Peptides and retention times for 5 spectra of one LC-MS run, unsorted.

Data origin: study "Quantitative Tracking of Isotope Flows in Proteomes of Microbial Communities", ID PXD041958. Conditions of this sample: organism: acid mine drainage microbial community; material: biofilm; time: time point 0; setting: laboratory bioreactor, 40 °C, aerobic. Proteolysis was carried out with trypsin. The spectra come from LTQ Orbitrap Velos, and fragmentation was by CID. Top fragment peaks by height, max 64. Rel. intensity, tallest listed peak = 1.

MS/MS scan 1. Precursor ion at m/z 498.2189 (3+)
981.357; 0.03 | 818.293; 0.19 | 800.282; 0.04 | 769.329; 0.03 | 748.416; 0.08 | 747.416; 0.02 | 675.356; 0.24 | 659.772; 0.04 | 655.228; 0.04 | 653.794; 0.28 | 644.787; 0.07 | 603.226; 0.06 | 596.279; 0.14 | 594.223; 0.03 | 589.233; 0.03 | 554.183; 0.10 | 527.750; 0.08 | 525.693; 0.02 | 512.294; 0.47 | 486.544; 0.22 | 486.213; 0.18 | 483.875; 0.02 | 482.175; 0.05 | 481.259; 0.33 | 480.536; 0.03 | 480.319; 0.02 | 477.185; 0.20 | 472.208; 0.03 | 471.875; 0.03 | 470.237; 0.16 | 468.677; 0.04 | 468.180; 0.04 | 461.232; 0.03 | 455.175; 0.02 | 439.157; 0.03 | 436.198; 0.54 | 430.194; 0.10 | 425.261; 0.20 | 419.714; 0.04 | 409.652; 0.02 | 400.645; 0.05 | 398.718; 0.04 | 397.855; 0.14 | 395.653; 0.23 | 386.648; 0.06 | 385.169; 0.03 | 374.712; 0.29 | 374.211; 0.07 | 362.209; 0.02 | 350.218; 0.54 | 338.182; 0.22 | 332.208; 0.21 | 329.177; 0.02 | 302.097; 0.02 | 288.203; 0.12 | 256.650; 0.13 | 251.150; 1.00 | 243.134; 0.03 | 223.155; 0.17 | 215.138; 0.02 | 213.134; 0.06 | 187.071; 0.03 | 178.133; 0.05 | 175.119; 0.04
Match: GEDHDTYYSHIR
Estimated confidence: 0.99
Next best: n/a
Annotation:
981.357; 0.03 [b8+] | 818.293; 0.19 [b7+] | 800.282; 0.04 [b7-H2O+] | 769.329; 0.03 [unknown] | 748.416; 0.08 [unknown] | 747.416; 0.02 [unknown] | 675.356; 0.24 [y5+] | 659.772; 0.04 [b11++] | 655.228; 0.04 [b6+] | 653.794; 0.28 [y10++] | 644.787; 0.07 [y10-H2O++] | 603.226; 0.06 [b10++] | 596.279; 0.14 [y9++] | 594.223; 0.03 [b10-H2O++] | 589.233; 0.03 [unknown] | 554.183; 0.10 [b5+] | 527.750; 0.08 [y8++] | 525.693; 0.02 [b9-H2O++] | 512.294; 0.47 [y4+] | 486.544; 0.22 [unknown] | 486.213; 0.18 [unknown] | 483.875; 0.02 [unknown] | 482.175; 0.05 [b8-H2O++] | 481.259; 0.33 [unknown] | 480.536; 0.03 [unknown] | 480.319; 0.02 [unknown] | 477.185; 0.20 [unknown] | 472.208; 0.03 [unknown] | 471.875; 0.03 [unknown] | 470.237; 0.16 [y7++] | 468.677; 0.04 [unknown] | 468.180; 0.04 [unknown] | 461.232; 0.03 [y7-H2O++] | 455.175; 0.02 [unknown] | 439.157; 0.03 [b4+] | 436.198; 0.54 [y10+++] | 430.194; 0.10 [unknown] | 425.261; 0.20 [y3+] | 419.714; 0.04 [y6++] | 409.652; 0.02 [b7++] | 400.645; 0.05 [b7-H2O++] | 398.718; 0.04 [unknown] | 397.855; 0.14 [y9+++] | 395.653; 0.23 [unknown] | 386.648; 0.06 [unknown] | 385.169; 0.03 [unknown] | 374.712; 0.29 [unknown] | 374.211; 0.07 [unknown] | 362.209; 0.02 [unknown] | 350.218; 0.54 [unknown] | 338.182; 0.22 [y5++] | 332.208; 0.21 [unknown] | 329.177; 0.02 [y5-H2O++] | 302.097; 0.02 [b3+] | 288.203; 0.12 [y2+] | 256.650; 0.13 [y4++] | 251.150; 1.00 [unknown] | 243.134; 0.03 [unknown] | 223.155; 0.17 [unknown] | 215.138; 0.02 [unknown] | 213.134; 0.06 [y3++] | 187.071; 0.03 [b2+] | 178.133; 0.05 [unknown] | 175.119; 0.04 [y1+]
tR = 40.9 min

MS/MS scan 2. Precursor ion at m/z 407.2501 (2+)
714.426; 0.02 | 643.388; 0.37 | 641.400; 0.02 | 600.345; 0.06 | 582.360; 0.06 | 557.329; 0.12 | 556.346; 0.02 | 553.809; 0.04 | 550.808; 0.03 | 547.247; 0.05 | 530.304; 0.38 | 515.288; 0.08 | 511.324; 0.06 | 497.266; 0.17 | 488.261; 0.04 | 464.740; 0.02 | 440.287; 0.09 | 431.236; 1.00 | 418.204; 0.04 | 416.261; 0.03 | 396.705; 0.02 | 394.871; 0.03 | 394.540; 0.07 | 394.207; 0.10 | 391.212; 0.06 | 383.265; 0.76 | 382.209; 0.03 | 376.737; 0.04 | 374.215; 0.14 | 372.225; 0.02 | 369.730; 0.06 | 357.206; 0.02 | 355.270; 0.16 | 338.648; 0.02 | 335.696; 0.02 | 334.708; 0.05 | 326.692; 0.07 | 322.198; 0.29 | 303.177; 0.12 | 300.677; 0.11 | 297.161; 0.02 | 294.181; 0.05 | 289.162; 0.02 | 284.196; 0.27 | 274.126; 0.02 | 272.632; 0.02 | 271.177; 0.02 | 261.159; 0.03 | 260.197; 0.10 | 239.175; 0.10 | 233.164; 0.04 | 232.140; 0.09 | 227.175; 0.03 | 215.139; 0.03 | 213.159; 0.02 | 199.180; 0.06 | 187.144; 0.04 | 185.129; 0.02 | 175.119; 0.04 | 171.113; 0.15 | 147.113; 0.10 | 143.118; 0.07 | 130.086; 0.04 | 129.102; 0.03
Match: VALVGAAGR
Estimated confidence: 0.99
Next best: n/a
Annotation:
714.426; 0.02 [y8+] | 643.388; 0.37 [y7+] | 641.400; 0.02 [unknown] | 600.345; 0.06 [unknown] | 582.360; 0.06 [b7+] | 557.329; 0.12 [unknown] | 556.346; 0.02 [unknown] | 553.809; 0.04 [unknown] | 550.808; 0.03 [unknown] | 547.247; 0.05 [unknown] | 530.304; 0.38 [y6+] | 515.288; 0.08 [unknown] | 511.324; 0.06 [b6+] | 497.266; 0.17 [unknown] | 488.261; 0.04 [unknown] | 464.740; 0.02 [unknown] | 440.287; 0.09 [b5+] | 431.236; 1.00 [y5+] | 418.204; 0.04 [unknown] | 416.261; 0.03 [unknown] | 396.705; 0.02 [unknown] | 394.871; 0.03 [unknown] | 394.540; 0.07 [unknown] | 394.207; 0.10 [unknown] | 391.212; 0.06 [unknown] | 383.265; 0.76 [b4+] | 382.209; 0.03 [unknown] | 376.737; 0.04 [unknown] | 374.215; 0.14 [y4+] | 372.225; 0.02 [unknown] | 369.730; 0.06 [unknown] | 357.206; 0.02 [unknown] | 355.270; 0.16 [a4+] | 338.648; 0.02 [unknown] | 335.696; 0.02 [unknown] | 334.708; 0.05 [unknown] | 326.692; 0.07 [unknown] | 322.198; 0.29 [y7++] | 303.177; 0.12 [y3+] | 300.677; 0.11 [unknown] | 297.161; 0.02 [unknown] | 294.181; 0.05 [unknown] | 289.162; 0.02 [unknown] | 284.196; 0.27 [b3+] | 274.126; 0.02 [unknown] | 272.632; 0.02 [unknown] | 271.177; 0.02 [unknown] | 261.159; 0.03 [unknown] | 260.197; 0.10 [unknown] | 239.175; 0.10 [unknown] | 233.164; 0.04 [unknown] | 232.140; 0.09 [y2+] | 227.175; 0.03 [unknown] | 215.139; 0.03 [unknown] | 213.159; 0.02 [internal LV] | 199.180; 0.06 [unknown] | 187.144; 0.04 [unknown] | 185.129; 0.02 [internal AL] | 175.119; 0.04 [y1+] | 171.113; 0.15 [b2+] | 147.113; 0.10 [unknown] | 143.118; 0.07 [a2+] | 130.086; 0.04 [unknown] | 129.102; 0.03 [unknown]
tR = 41.6 min

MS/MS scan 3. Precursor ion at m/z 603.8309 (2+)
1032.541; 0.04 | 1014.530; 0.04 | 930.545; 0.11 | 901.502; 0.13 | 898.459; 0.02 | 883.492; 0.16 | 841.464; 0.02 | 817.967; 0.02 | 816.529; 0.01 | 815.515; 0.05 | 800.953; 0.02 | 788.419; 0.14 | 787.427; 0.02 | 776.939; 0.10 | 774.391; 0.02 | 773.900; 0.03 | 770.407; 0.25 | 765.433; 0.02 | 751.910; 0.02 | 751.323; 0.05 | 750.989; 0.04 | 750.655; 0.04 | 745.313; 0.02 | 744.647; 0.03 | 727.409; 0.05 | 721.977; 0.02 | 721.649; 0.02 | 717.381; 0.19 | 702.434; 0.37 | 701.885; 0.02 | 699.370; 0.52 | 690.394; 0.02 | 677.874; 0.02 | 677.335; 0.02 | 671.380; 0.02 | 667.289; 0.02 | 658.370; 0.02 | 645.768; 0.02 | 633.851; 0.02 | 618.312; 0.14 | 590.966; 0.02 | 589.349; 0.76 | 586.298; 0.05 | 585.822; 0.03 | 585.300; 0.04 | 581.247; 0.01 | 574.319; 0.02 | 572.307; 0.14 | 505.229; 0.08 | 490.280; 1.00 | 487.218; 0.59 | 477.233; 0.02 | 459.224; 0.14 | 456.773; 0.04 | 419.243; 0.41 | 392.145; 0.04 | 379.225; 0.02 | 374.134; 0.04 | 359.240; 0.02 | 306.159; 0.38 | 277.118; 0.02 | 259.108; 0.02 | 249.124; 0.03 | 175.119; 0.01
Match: EFDLLVALMR
Estimated confidence: 0.99
Next best: n/a
Annotation:
1032.541; 0.04 [b9+] | 1014.530; 0.04 [b9-H2O+] | 930.545; 0.11 [y8+] | 901.502; 0.13 [b8+] | 898.459; 0.02 [unknown] | 883.492; 0.16 [b8-H2O+] | 841.464; 0.02 [unknown] | 817.967; 0.02 [unknown] | 816.529; 0.01 [unknown] | 815.515; 0.05 [y7+] | 800.953; 0.02 [unknown] | 788.419; 0.14 [b7+] | 787.427; 0.02 [unknown] | 776.939; 0.10 [unknown] | 774.391; 0.02 [unknown] | 773.900; 0.03 [unknown] | 770.407; 0.25 [b7-H2O+] | 765.433; 0.02 [unknown] | 751.910; 0.02 [unknown] | 751.323; 0.05 [unknown] | 750.989; 0.04 [unknown] | 750.655; 0.04 [unknown] | 745.313; 0.02 [unknown] | 744.647; 0.03 [unknown] | 727.409; 0.05 [unknown] | 721.977; 0.02 [unknown] | 721.649; 0.02 [unknown] | 717.381; 0.19 [b6+] | 702.434; 0.37 [y6+] | 701.885; 0.02 [unknown] | 699.370; 0.52 [b6-H2O+] | 690.394; 0.02 [unknown] | 677.874; 0.02 [unknown] | 677.335; 0.02 [unknown] | 671.380; 0.02 [unknown] | 667.289; 0.02 [unknown] | 658.370; 0.02 [unknown] | 645.768; 0.02 [unknown] | 633.851; 0.02 [unknown] | 618.312; 0.14 [b5+] | 590.966; 0.02 [unknown] | 589.349; 0.76 [y5+] | 586.298; 0.05 [unknown] | 585.822; 0.03 [unknown] | 585.300; 0.04 [unknown] | 581.247; 0.01 [unknown] | 574.319; 0.02 [unknown] | 572.307; 0.14 [unknown] | 505.229; 0.08 [b4+] | 490.280; 1.00 [y4+] | 487.218; 0.59 [b4-H2O+] | 477.233; 0.02 [a4+] | 459.224; 0.14 [unknown] | 456.773; 0.04 [y8-H2O++] | 419.243; 0.41 [y3+] | 392.145; 0.04 [b3+] | 379.225; 0.02 [unknown] | 374.134; 0.04 [b3-H2O+] | 359.240; 0.02 [unknown] | 306.159; 0.38 [y2+] | 277.118; 0.02 [b2+] | 259.108; 0.02 [b2-H2O+] | 249.124; 0.03 [a2+] | 175.119; 0.01 [y1+]
tR = 108.9 min

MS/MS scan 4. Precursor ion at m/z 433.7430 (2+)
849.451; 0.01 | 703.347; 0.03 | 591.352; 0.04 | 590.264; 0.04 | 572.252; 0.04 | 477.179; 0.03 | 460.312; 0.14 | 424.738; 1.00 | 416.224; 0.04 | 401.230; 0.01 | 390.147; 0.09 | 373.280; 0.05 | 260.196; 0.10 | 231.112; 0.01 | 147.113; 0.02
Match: QFMSILK
Estimated confidence: 0.99
Next best: n/a
Annotation:
849.451; 0.01 [unknown] | 703.347; 0.03 [b6-NH3+] | 591.352; 0.04 [y5+] | 590.264; 0.04 [b5-NH3+] | 572.252; 0.04 [unknown] | 477.179; 0.03 [b4-NH3+] | 460.312; 0.14 [y4+] | 424.738; 1.00 [precursor-H2O++] | 416.224; 0.04 [unknown] | 401.230; 0.01 [unknown] | 390.147; 0.09 [b3-NH3+] | 373.280; 0.05 [y3+] | 260.196; 0.10 [y2+] | 231.112; 0.01 [unknown] | 147.113; 0.02 [y1+]
tR = 68.5 min

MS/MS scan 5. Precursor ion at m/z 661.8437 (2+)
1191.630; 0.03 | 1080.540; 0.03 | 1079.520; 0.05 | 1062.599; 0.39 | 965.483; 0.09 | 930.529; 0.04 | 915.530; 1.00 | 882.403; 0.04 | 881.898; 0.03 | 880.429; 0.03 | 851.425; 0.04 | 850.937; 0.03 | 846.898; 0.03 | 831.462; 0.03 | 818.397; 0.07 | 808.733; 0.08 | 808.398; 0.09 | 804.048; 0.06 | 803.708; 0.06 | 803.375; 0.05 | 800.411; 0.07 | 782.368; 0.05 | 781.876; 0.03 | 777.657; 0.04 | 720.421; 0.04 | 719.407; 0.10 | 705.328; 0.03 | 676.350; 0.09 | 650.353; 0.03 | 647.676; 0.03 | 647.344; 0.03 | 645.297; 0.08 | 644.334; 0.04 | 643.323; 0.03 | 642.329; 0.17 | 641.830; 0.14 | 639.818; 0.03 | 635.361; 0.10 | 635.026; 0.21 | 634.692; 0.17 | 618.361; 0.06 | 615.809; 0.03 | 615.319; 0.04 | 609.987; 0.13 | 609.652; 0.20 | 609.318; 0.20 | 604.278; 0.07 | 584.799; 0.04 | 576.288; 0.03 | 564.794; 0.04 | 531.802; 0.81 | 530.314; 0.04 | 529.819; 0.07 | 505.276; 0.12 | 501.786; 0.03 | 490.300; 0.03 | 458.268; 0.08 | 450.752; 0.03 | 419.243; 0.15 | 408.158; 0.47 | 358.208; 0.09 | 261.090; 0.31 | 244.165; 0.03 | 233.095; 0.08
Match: MEFPVTLFNPK
Estimated confidence: 0.99
Next best: n/a
Annotation:
1191.630; 0.03 [y10+] | 1080.540; 0.03 [unknown] | 1079.520; 0.05 [b9+] | 1062.599; 0.39 [y9+] | 965.483; 0.09 [b8+] | 930.529; 0.04 [unknown] | 915.530; 1.00 [y8+] | 882.403; 0.04 [unknown] | 881.898; 0.03 [unknown] | 880.429; 0.03 [unknown] | 851.425; 0.04 [unknown] | 850.937; 0.03 [unknown] | 846.898; 0.03 [unknown] | 831.462; 0.03 [unknown] | 818.397; 0.07 [unknown] | 808.733; 0.08 [unknown] | 808.398; 0.09 [unknown] | 804.048; 0.06 [unknown] | 803.708; 0.06 [unknown] | 803.375; 0.05 [unknown] | 800.411; 0.07 [unknown] | 782.368; 0.05 [unknown] | 781.876; 0.03 [unknown] | 777.657; 0.04 [unknown] | 720.421; 0.04 [unknown] | 719.407; 0.10 [y6+] | 705.328; 0.03 [b6+] | 676.350; 0.09 [unknown] | 650.353; 0.03 [unknown] | 647.676; 0.03 [unknown] | 647.344; 0.03 [unknown] | 645.297; 0.08 [unknown] | 644.334; 0.04 [unknown] | 643.323; 0.03 [unknown] | 642.329; 0.17 [unknown] | 641.830; 0.14 [unknown] | 639.818; 0.03 [unknown] | 635.361; 0.10 [unknown] | 635.026; 0.21 [unknown] | 634.692; 0.17 [unknown] | 618.361; 0.06 [y5+] | 615.809; 0.03 [unknown] | 615.319; 0.04 [unknown] | 609.987; 0.13 [unknown] | 609.652; 0.20 [unknown] | 609.318; 0.20 [unknown] | 604.278; 0.07 [b5+] | 584.799; 0.04 [unknown] | 576.288; 0.03 [a5+] | 564.794; 0.04 [unknown] | 531.802; 0.81 [y9++] | 530.314; 0.04 [unknown] | 529.819; 0.07 [unknown] | 505.276; 0.12 [y4+] | 501.786; 0.03 [unknown] | 490.300; 0.03 [unknown] | 458.268; 0.08 [y8++] | 450.752; 0.03 [unknown] | 419.243; 0.15 [unknown] | 408.158; 0.47 [b3+] | 358.208; 0.09 [y3+] | 261.090; 0.31 [b2+] | 244.165; 0.03 [y2+] | 233.095; 0.08 [a2+]
tR = 89.1 min